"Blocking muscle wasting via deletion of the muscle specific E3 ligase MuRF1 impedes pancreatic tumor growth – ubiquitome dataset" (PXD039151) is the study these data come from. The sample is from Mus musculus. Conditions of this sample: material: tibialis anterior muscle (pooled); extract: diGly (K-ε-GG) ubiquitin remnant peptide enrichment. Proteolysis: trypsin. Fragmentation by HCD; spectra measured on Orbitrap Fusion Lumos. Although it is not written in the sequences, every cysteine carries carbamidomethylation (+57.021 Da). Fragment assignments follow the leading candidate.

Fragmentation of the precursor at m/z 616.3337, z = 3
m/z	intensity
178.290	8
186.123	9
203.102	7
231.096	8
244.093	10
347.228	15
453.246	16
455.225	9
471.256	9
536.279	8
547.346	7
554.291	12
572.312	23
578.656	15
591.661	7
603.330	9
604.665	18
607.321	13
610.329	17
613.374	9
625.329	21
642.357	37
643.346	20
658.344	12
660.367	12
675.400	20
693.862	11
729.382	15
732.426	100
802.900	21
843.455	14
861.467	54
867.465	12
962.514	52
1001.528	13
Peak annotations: y3 +TVK at 347.228, y5 +TV at 547.346, y7 +GA at 675.400, y8 +G at 732.426, y9 +E at 861.467, y10 +T at 962.514, b3 +EGG at 244.093, b5 +KV at 471.256, b6 +T at 572.312, b7 +A at 643.346, y9-H2O at 843.455, b5-H2O at 453.246, b6-H2O at 554.291, b7-H2O at 625.329, b8-H2O at 867.465, parent-H2O+++ at 610.329, internal GK at 186.123, internal TE-CO at 203.102, internal TE at 231.096
Matches:
* EGGKVTAK[+114.0429]TEGGATVTVK - 0.99
Monoisotopic mass: 1845.9796 Da
Precursor mass error: -0.2 ppm
Share of listed intensity explained: 66%
Backbone bonds with an ion: 10 of 17
Source protein: Myosin-4 (Myh4, Q5SX39)
Taxon: Mus musculus